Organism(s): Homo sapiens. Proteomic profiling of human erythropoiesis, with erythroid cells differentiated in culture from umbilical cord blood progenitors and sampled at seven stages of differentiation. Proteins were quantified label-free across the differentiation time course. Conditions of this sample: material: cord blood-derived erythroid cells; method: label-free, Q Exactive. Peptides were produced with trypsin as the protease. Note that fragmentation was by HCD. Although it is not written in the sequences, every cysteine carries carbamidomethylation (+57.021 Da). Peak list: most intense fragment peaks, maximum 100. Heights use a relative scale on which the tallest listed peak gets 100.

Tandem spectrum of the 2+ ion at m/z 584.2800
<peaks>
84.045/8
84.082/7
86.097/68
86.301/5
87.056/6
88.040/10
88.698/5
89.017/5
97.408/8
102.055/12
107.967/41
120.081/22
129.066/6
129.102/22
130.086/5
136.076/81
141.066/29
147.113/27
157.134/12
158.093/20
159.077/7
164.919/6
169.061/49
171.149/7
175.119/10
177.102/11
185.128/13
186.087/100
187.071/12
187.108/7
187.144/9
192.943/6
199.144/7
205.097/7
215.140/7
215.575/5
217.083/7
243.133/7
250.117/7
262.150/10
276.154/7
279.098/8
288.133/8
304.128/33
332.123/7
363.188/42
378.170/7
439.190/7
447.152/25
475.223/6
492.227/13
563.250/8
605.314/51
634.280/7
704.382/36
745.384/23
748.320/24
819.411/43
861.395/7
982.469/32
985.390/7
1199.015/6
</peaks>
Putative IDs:
1) ANYDVLESQ(+0.98)K [99%]
Modifications: deamidation on Q9
Molecular formula: C50H78N12O20
Explained intensity: 64%
Bond coverage: 8 of 9
From protein: 26S proteasome non-ATPase regulatory subunit 9 (PSMD9, O00233)
Residues: 39-48
Organism: Homo sapiens
Observed mass: 1166.545 Da
Order not shown by the fragments: A1-N2
Peak identities: y1 +K = 147.113 | y2 +Q(+0.98) = 276.154 | y3 +S = 363.188 | y4 +E = 492.227 | y5 +L = 605.314 | y6 +V = 704.382 | y7 +D = 819.411 | y8 +Y = 982.469 | b2 +AN = 186.087 | b5 +YDV = 563.250 | y1-H2O = 129.102 | y1-NH3 = 130.086 | b2-NH3 = 169.061 | b3-NH3 = 332.123 | b4-NH3 = 447.152 | a2 = 158.093 | int LE-CO = 215.140 | int ES = 217.083 | int LE = 243.133 | int YD = 279.098 | imm E-H2O = 84.045 | imm K-NH3 = 84.082 | imm L/I = 86.097 | imm N = 87.056 | imm D = 88.040 | imm E = 102.055 | imm Y = 136.076